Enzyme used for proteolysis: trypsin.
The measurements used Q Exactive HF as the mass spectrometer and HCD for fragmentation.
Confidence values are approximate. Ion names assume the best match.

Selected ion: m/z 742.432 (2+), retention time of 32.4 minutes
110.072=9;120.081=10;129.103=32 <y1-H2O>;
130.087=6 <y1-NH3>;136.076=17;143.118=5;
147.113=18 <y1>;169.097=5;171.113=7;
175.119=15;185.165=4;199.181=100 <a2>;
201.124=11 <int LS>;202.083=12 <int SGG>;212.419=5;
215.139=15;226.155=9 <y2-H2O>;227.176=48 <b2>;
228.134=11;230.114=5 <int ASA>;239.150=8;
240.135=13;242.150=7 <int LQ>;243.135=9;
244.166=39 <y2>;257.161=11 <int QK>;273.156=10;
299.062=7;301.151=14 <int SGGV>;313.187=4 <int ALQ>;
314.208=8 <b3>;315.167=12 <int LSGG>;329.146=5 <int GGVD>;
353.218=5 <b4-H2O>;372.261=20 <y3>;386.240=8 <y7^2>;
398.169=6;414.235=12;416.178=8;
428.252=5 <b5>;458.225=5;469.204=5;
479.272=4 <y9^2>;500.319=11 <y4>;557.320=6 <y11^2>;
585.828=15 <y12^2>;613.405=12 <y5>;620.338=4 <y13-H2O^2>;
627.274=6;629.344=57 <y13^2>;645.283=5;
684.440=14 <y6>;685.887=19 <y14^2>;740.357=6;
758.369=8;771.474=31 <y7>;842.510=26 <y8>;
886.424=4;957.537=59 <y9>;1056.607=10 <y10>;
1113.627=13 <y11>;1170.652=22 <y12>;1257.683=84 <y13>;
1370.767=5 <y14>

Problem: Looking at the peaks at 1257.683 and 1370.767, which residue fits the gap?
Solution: With a residue mass of 113.084, leucine or isoleucine (L/I) matches the gap of 113.084.

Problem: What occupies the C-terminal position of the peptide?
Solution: K, lysine.

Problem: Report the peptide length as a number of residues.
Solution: 15 amino acid residues.

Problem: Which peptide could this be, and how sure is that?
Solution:
1. ILSGGVDASALQKPK: 99%

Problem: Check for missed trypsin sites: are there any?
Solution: None were missed.

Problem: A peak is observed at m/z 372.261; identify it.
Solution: Assignment for m/z 372.261: y3, i.e. the last 3 residues (KPK), charge 1+.

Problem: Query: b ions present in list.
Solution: b2, b3 and b5.

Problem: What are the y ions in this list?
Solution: y1, y2, y3, y4, y5, y6, y7, y8, y9, y10, y11, y12, y13 and y14.